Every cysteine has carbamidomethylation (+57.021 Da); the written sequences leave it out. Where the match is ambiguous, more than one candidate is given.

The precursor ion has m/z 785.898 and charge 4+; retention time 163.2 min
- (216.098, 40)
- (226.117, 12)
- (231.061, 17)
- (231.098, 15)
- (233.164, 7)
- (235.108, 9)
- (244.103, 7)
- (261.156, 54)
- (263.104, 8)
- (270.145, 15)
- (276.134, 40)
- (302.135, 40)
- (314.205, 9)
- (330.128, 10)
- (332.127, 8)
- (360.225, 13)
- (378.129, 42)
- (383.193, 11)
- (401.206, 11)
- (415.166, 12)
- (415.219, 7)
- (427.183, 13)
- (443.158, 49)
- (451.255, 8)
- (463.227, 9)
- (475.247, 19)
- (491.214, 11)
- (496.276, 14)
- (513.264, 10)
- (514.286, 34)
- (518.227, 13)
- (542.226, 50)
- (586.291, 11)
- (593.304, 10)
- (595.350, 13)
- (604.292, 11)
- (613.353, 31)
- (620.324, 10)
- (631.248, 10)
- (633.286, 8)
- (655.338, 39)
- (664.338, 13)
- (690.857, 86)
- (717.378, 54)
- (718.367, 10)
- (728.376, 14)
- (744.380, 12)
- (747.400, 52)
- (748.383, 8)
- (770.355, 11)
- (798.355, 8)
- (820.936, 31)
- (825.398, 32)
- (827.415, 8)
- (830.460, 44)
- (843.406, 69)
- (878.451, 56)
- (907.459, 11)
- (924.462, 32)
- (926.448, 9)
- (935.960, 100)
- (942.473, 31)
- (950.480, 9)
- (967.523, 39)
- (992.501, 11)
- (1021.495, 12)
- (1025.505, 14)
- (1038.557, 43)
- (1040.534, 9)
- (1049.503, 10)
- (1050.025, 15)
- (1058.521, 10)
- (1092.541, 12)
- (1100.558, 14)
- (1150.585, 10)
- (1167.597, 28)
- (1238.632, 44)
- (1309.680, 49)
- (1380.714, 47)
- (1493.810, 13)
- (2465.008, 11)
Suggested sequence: VLTEAVDDVTNIDDFLAAAEAHILEDVNK [99%]
Share of listed intensity explained: 74%
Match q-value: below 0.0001
Organism: Nematostella vectensis
Neutral mass: 3139.563 Da
Identified fragments: int. TN = 216.098 | int. DD = 231.061 | int. TE = 231.098 | int. DF-CO = 235.108 | y2 = 261.156 | int. DF = 263.104 | int. TEA = 302.135 | b3 = 314.205 | int. VDD = 330.128 | y3 = 360.225 | int. DDF = 378.129 | int. LTEA = 415.219 | y4 = 475.247 | int. IDDF = 491.214 | b5-H2O = 496.276 | b5 = 514.286 | y5-H2O = 586.291 | b6-H2O = 595.350 | y5 = 604.292 | b6 = 613.353 | y12^2 = 655.338 | y13^2 = 690.857 | y6 = 717.378 | b7 = 728.376 | y14^2 = 747.400 | y15^2 = 820.936 | b8-H2O = 825.398 | y7 = 830.460 | b8 = 843.406 | y16^2 = 878.451 | b9-H2O = 924.462 | y17^2 = 935.960 | b9 = 942.473 | y8-NH3 = 950.480 | y8 = 967.523 | y18^2 = 992.501 | b10-H2O = 1025.505 | y9 = 1038.557 | y19-H2O^2 = 1040.534 | y10-NH3 = 1150.585 | y10 = 1167.597 | y11 = 1238.632 | y12 = 1309.680 | y13 = 1380.714 | y14 = 1493.810

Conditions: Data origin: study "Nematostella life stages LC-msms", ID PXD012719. The biological source of the sample is Nematostella vectensis. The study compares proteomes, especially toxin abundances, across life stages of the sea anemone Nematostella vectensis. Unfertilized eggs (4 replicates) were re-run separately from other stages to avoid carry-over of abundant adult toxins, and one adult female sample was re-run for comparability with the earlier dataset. Proteolytic enzyme: trypsin. Acquisition details: instrument Q Exactive, fragmentation HCD.